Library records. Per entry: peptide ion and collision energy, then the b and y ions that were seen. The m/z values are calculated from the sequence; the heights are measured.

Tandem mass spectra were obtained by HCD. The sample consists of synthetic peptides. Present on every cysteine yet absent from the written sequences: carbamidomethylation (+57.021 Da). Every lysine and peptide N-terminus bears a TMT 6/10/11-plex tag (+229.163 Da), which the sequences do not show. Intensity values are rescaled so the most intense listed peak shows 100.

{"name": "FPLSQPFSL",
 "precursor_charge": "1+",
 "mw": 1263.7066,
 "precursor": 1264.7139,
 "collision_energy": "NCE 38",
 "productMz": [219.134, 366.202, 377.239, 463.255, 474.291, 587.375, 674.407, 802.466, 888.483],
 "y": [4, 2, 100, 10, 20, 25, 28, 13, 1],
 "ion": ["y2", "y3", "b1", "y4", "b2", "b3", "b4", "b5", "y8"]}

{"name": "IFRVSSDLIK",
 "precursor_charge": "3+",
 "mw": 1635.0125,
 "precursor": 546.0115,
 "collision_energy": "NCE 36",
 "productMz": [323.716, 343.254, 376.276, 416.766, 460.282, 489.360, 517.795, 573.856, 574.337, 602.444, 630.879, 647.390, 717.471, 804.503, 891.535, 990.603, 1034.583, 1147.667, 1260.751],
 "y": [11, 8, 56, 2, 3, 35, 100, 2, 12, 49, 10, 7, 9, 7, 8, 5, 9, 5, 5],
 "ion": ["b3(2+)", "b1", "y1", "b5(2+)", "b6(2+)", "y2", "b7(2+)", "y8(2+)", "b8(2+)", "y3", "b9(2+)", "y9(2+)", "y4", "y5", "y6", "y7", "b7", "b8", "b9"]}

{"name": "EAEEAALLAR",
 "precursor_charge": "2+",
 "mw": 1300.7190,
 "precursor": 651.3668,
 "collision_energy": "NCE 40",
 "productMz": [175.119, 246.156, 359.213, 430.250, 543.361, 559.292, 614.398, 688.335, 743.441, 759.372, 830.409, 872.484, 943.493, 1056.578],
 "y": [100, 9, 40, 12, 5, 16, 19, 28, 10, 35, 62, 6, 39, 3],
 "ion": ["y1", "y2", "b1", "b2", "y5", "b3", "y6", "b4", "y7", "b5", "b6", "y8", "b7", "b8"]}

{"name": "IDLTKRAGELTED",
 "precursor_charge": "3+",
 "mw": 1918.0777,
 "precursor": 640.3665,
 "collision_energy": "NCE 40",
 "productMz": [134.045, 263.087, 343.254, 364.135, 458.281, 515.339, 571.365, 624.343, 657.419, 672.413, 674.867, 721.940, 731.409, 778.482, 788.923, 829.006, 890.421],
 "y": [22, 8, 26, 7, 100, 20, 17, 3, 4, 9, 5, 23, 56, 7, 17, 4, 4],
 "ion": ["y1", "y2", "b1", "y3", "b2", "b5(2+)", "b3", "y9(2+)", "b8(2+)", "b4", "y10(2+)", "b9(2+)", "y11(2+)", "b10(2+)", "y12(2+)", "b11(2+)", "y8"]}

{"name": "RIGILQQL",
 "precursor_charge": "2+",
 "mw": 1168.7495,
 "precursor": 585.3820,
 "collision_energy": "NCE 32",
 "productMz": [132.102, 260.160, 335.234, 386.271, 388.219, 391.776, 455.805, 519.835, 614.387, 669.461, 782.545, 910.604],
 "y": [10, 14, 5, 9, 5, 12, 52, 100, 9, 9, 19, 28],
 "ion": ["y1", "y2", "b4(2+)", "b1", "y3", "b5(2+)", "b6(2+)", "b7(2+)", "y5", "b4", "b5", "b6"]}

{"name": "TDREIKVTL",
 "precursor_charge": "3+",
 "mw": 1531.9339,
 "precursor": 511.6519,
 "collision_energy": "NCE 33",
 "productMz": [132.102, 233.150, 301.677, 331.218, 332.218, 366.198, 422.740, 446.245, 544.355, 601.369, 601.869, 650.903, 701.427, 802.560, 931.603],
 "y": [11, 34, 34, 4, 4, 21, 3, 55, 100, 8, 11, 5, 3, 9, 8],
 "ion": ["y1", "y2", "b3(2+)", "b1", "y3", "b4(2+)", "b5(2+)", "b2", "y7(2+)", "b6(2+)", "y8(2+)", "b7(2+)", "b8(2+)", "y5", "y6"]}

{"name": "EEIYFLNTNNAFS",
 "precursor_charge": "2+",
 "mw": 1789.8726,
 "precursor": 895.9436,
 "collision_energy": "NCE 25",
 "productMz": [253.118, 438.198, 488.255, 601.339, 653.289, 764.403, 911.471, 1024.555, 1138.598, 1239.646, 1353.689],
 "y": [25, 7, 14, 36, 7, 64, 82, 100, 39, 14, 11],
 "ion": ["y2", "y4", "b2", "b3", "y6", "b4", "b5", "b6", "b7", "b8", "b9"]}

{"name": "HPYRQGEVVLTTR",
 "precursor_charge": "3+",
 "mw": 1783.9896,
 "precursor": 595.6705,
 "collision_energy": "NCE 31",
 "productMz": [175.119, 276.167, 314.176, 367.229, 377.214, 392.227, 456.256, 490.298, 549.288, 579.833, 589.367, 598.822, 648.357, 661.365, 688.435, 704.899, 709.891, 755.422, 805.946, 874.499, 1002.558],
 "y": [51, 4, 4, 49, 8, 20, 8, 12, 23, 12, 23, 11, 27, 4, 15, 31, 100, 19, 17, 11, 14],
 "ion": ["y1", "y2", "b3(2+)", "b1", "y3", "b4(2+)", "b5(2+)", "y4", "b7(2+)", "y10(2+)", "y5", "b8(2+)", "b9(2+)", "y11(2+)", "y6", "b10(2+)", "y12(2+)", "b11(2+)", "b12(2+)", "y8", "y9"]}

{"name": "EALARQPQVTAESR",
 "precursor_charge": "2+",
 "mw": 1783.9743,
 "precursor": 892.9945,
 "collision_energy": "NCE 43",
 "productMz": [175.119, 262.151, 359.213, 391.194, 430.250, 462.231, 543.334, 562.325, 563.278, 611.859, 614.371, 662.383, 697.901, 713.892, 762.423, 770.472, 887.458, 1015.517],
 "y": [75, 100, 62, 9, 67, 5, 68, 25, 12, 8, 42, 15, 7, 23, 14, 29, 47, 16],
 "ion": ["y1", "y2", "b1", "y3", "b2", "y4", "b3", "b8(2+)", "y5", "b9(2+)", "b4", "b10(2+)", "b11(2+)", "y13(2+)", "b12(2+)", "b5", "y8", "y9"]}

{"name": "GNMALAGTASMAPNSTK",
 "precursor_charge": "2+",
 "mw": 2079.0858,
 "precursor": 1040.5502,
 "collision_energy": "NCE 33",
 "productMz": [287.192, 376.276, 401.235, 477.323, 532.275, 564.355, 603.312, 678.398, 716.396, 775.451, 787.433, 844.455, 846.488, 945.503, 977.529, 1016.540, 1064.561, 1103.572, 1135.598, 1234.612, 1236.646, 1293.667, 1305.649, 1364.704, 1477.788, 1516.745, 1548.825],
 "y": [4, 29, 16, 14, 29, 15, 57, 3, 53, 100, 44, 17, 32, 17, 10, 16, 18, 18, 14, 16, 6, 24, 31, 20, 7, 3, 5],
 "ion": ["b1", "y1", "b2", "y2", "b3", "y3", "b4", "y4", "b5", "y5", "b6", "b7", "y6", "b8", "y7", "b9", "y8", "b10", "y9", "b11", "y10", "y11", "b12", "y12", "y13", "b14", "y14"]}

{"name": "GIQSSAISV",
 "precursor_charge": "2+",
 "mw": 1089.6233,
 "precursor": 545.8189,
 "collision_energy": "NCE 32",
 "productMz": [118.086, 205.118, 287.192, 318.202, 400.276, 528.334, 615.366, 702.398, 773.435, 886.520, 973.552],
 "y": [8, 47, 1, 2, 6, 9, 6, 18, 100, 31, 2],
 "ion": ["y1", "y2", "b1", "y3", "b2", "b3", "b4", "b5", "b6", "b7", "b8"]}